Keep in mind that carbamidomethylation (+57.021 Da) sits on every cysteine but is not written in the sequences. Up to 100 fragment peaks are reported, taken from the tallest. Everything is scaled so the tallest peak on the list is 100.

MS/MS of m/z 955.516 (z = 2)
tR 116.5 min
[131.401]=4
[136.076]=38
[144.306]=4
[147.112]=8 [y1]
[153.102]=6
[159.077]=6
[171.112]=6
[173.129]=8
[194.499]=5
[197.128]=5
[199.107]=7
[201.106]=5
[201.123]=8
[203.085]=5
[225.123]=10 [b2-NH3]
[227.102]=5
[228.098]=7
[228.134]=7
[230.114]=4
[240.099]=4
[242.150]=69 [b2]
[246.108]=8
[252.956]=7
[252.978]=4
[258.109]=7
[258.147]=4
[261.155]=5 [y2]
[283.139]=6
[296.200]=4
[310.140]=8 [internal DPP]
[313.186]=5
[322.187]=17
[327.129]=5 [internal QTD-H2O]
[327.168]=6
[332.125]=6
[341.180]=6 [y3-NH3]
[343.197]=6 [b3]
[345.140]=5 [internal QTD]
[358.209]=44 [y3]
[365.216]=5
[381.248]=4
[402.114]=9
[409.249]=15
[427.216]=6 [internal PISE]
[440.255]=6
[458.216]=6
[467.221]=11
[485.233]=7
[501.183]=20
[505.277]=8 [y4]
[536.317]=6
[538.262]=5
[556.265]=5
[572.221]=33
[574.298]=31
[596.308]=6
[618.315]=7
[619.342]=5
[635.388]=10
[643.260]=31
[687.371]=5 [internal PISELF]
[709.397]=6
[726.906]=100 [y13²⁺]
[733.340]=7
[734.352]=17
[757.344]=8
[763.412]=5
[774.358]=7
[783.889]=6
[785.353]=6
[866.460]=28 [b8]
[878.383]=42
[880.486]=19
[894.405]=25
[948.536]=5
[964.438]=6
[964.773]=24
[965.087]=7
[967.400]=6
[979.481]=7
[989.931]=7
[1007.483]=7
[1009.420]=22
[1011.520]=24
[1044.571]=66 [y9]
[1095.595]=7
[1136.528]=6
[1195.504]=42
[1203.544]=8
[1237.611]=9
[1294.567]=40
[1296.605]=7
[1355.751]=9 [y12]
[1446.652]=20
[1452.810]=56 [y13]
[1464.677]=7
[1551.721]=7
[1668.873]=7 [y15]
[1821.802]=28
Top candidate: IQTDPPTIPISELFPNK
Assignment confidence: 99%
Modifications: none; Monoisotopic mass: 1909.0197 Da; Share of listed intensity explained: 34%; Protein match: Methionine aminopeptidase 2 (NEMVEDRAFT_v1g181577, A7RT23); Residues: 53-69

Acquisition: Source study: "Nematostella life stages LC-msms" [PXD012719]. Source species: Nematostella vectensis. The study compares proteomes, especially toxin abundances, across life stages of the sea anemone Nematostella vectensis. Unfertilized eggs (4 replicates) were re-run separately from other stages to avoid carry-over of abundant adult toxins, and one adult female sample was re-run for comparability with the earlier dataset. The protease used was trypsin. Fragmentation was carried out by HCD, with Q Exactive as the instrument.